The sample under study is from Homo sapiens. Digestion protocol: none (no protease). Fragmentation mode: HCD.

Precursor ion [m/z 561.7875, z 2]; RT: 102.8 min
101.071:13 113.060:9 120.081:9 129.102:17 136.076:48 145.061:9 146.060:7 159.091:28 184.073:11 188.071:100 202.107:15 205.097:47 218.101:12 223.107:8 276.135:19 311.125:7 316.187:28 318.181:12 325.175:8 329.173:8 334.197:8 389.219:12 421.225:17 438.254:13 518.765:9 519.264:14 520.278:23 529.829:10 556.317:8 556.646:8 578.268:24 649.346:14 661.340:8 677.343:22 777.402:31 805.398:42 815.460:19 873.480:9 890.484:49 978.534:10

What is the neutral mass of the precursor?
M = (m/z − 1.00728) × 2 = 1121.560 Da.

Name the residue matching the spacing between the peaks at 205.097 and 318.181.
The two peaks differ by 113.084; this matches leucine or isoleucine (L/I), residue mass 113.084.

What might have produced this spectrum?
1) GSYNRVQLW, probability 99%

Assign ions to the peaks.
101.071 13 immonium Q
113.060 9 ?
120.081 9 ?
129.102 17 ?
136.076 48 immonium Y
145.061 9 b2
146.060 7 ?
159.091 28 immonium W
184.073 11 ?
188.071 100 ?
202.107 15 ?
205.097 47 y1
218.101 12 ?
223.107 8 ?
276.135 19 ?
311.125 7 ?
316.187 28 ?
318.181 12 y2
325.175 8 ?
329.173 8 ?
334.197 8 ?
389.219 12 ?
421.225 17 ?
438.254 13 ?
518.765 9 ?
519.264 14 ?
520.278 23 ?
529.829 10 ?
556.317 8 ?
556.646 8 ?
578.268 24 b5
649.346 14 a6
661.340 8 ?
677.343 22 b6
777.402 31 a7
805.398 42 b7
815.460 19 y6
873.480 9 ?
890.484 49 ?
978.534 10 y7